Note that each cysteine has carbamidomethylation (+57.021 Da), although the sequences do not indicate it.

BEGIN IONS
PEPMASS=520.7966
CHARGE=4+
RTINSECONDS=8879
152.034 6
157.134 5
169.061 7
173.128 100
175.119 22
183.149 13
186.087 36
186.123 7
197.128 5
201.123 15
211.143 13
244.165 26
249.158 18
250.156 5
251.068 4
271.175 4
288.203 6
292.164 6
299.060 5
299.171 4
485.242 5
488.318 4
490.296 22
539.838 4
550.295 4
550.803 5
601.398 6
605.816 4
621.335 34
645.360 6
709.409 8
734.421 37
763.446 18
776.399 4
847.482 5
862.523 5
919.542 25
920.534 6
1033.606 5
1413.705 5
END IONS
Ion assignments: 175.119 = y1, 288.203 = y2, 490.296 = y4, 621.335 = y5, 734.421 = y6, 862.523 = y7, 919.542 = y8, 645.360 = y11++, 709.409 = y12++, 847.482 = y14++, 201.123 = b2, 271.175 = y2-NH3, 186.123 = y3-H2O++, 173.128 = a2, 186.087 = int. GQ, 292.164 = int. YK, 299.171 = int. GQL
Sequence: TVGQLYKEQLGKLMTTLR isolated at M+1 (90%)
Molecular formula: C92H159N25O27S; Monoisotopic mass: 2078.1558 Da; Share of listed intensity explained: 66%; Protein: Myosin-11 (MYH11, P35749); Organism: Homo sapiens; Measured neutral mass: 2079.157 Da (M+1 peak)

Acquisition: The biological source of the sample is Homo sapiens. The digesting enzyme was trypsin. Frag. method: HCD.